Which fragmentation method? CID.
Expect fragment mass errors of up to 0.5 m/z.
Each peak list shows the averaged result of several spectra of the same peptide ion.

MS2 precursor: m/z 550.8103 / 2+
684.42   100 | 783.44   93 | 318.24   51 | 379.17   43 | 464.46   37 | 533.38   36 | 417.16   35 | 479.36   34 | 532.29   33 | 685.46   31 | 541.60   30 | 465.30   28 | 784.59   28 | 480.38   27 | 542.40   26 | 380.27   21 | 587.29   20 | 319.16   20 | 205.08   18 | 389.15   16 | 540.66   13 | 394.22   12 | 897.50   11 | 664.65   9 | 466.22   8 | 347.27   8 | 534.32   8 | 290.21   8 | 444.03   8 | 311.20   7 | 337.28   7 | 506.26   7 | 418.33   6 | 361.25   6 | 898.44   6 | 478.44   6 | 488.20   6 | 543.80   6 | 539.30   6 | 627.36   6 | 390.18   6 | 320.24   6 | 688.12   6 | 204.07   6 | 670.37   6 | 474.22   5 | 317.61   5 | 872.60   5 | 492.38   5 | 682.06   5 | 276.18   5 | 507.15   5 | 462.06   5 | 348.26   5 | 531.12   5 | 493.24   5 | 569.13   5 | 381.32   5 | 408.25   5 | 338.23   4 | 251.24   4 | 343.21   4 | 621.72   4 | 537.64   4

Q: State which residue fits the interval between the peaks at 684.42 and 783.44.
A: Here the gap is 99.02, a match for valine (V) with its residue mass of 99.07.

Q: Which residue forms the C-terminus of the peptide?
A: It is lysine (K).

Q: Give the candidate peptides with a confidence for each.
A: M[+15.9949]GLVGLPNVGK
Certainty: 99%

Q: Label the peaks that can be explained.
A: 204.07 [y_2] | 627.36 [y_6] | 684.42 [y_7] | 783.44 [y_8] | 205.08 [b_2] | 318.24 [b_3] | 474.22 [b_5] | 587.29 [b_6] | 897.50 [b_9] | 290.21 [a_3] | 389.15 [a_4] | 417.16 [y_4 or b_4] | 541.60 [precursor-H2O++] | 685.46 [y_7 isotope] | 784.59 [y_8 isotope] | 898.44 [b_9 isotope]

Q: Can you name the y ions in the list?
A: y2, y6, y7 and y8.

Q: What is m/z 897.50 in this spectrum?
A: m/z 897.50 is b_9: the first 9 residues (MGLVGLPNV), charge 1+.

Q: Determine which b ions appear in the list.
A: b2, b3, b5, b6 and b9.